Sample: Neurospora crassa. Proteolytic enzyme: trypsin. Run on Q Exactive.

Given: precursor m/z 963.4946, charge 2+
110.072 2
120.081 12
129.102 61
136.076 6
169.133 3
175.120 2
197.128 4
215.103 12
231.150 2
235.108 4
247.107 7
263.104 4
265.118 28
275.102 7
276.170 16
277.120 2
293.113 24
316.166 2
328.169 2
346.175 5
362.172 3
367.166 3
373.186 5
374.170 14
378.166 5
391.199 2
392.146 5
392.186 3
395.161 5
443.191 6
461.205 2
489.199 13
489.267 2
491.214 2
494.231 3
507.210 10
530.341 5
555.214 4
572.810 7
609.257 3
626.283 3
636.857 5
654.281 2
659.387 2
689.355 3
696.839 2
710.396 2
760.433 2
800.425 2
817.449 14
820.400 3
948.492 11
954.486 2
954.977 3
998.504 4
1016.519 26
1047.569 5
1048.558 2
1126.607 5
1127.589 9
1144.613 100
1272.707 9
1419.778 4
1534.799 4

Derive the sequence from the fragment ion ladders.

Taking the precursor at m/z 963.4946 with its charge of 2+, we get a neutral mass of 1924.975 Da.

For the y series, read from the C-terminus and start from water plus a proton (19.018):
y ion 530.341: +511.323 = a gap, not read here
y ion 659.387: +129.046 = E
y ion 760.433: +101.046 = T
y ion 817.449: +57.016 = G
y ion 948.492: +131.043 = M
y ion 1047.569: +99.077 = V
y ion 1144.613: +97.044 = P
y ion 1272.707: +128.094 = K
y ion 1419.778: +147.071 = F
y ion 1534.799: +115.021 = D
MH+ - last y ion: 391.18 = a gap, not read here

b series | from N-terminus | start H+ (1.007):
b2 293.113: +292.106 = a gap consistent with E + Y
b3 392.186: +99.073 = V
b4 507.210: +115.024 = D
b5 654.281: +147.071 = F

These singly charged ions give only part of the sequence: (292.106 Da)VDFKPVMGTE(511.323 Da).

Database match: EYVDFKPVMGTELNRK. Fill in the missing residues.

The gap of 292.106 is EY, calculated 292.106.
The gap of 511.323 is LNRK, calculated 511.323.
Its calculated mass is 1924.972 Da, and the precursor gives 1924.975.

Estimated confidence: 0.99
Peaks accounted for:
mz,ion
120.081,imm(F)
129.102,y1-18
136.076,imm(Y)
169.133,internal PV-28
197.128,internal PV
215.103,internal VD
235.108,internal DF-28
263.104,internal DF
265.118,a2
275.102,b2-18
276.170,internal FK
293.113,b2
328.169,internal PVM
362.172,internal VDF
374.170,b3-18
378.166,internal YVD
391.199,internal DFK
392.186,b3
489.199,b4-18
507.210,b4
530.341,y4
572.810,y10^2
626.283,a5
636.857,y11^2
654.281,b5
659.387,y5
710.396,y12^2
760.433,y6
800.425,y7-17
817.449,y7
948.492,y8
954.486,prec-18^2
954.977,prec-17^2
1047.569,y9
1126.607,y10-18
1127.589,y10-17
1144.613,y10
1272.707,y11
1419.778,y12
1534.799,y13